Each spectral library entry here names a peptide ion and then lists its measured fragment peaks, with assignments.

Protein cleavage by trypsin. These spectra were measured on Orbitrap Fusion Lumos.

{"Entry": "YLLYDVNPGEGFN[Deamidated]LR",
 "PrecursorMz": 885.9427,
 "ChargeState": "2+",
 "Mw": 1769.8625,
 "MZ": [147.113,158.092,159.092,169.133,175.119,178.307,183.113,183.151,185.091,187.108,197.129,199.181,200.139,201.123,215.140,223.664,226.119,227.104,227.177,229.119,240.136,244.092,249.134,249.160,277.155,279.099,288.203,294.926,305.368,329.146,390.235,392.181,412.313,603.241,607.320,668.330,686.350,736.357,793.370,890.437,911.402,958.451,987.455,1004.476,1103.548,1157.580,1218.571,1381.632,1382.634,1494.718,1495.730,1528.766],
 "i": [0.164,0.106,0.129,0.096,0.443,0.169,0.146,0.081,0.093,0.077,0.091,0.116,0.132,0.107,0.185,0.079,0.092,0.086,0.137,0.176,0.080,0.154,0.129,0.955,0.993,0.127,0.928,0.080,0.082,0.135,0.182,0.286,0.090,0.200,0.279,0.110,0.095,0.095,0.236,1.000,0.108,0.101,0.141,0.517,0.386,0.159,0.405,0.339,0.400,0.166,0.230,0.095],
 "ann": ["","y1-NH3","","","y1","","","","","","","internal-LL-CO","","internal-N[Deamidated]L-CO","","","","","internal-LL","internal-N[Deamidated]L","","internal-GEG","","a2","b2","internal-YD","y2","","","internal-DVN","b3","internal-LYD","","internal-PGEGFN[Deamidated]","y5","b5","","y6","y7","y8","","","y9-NH3","y9","y10","","y11","y12","y12 iso1","y13","y13 iso1",""]}
Est. probability: 99%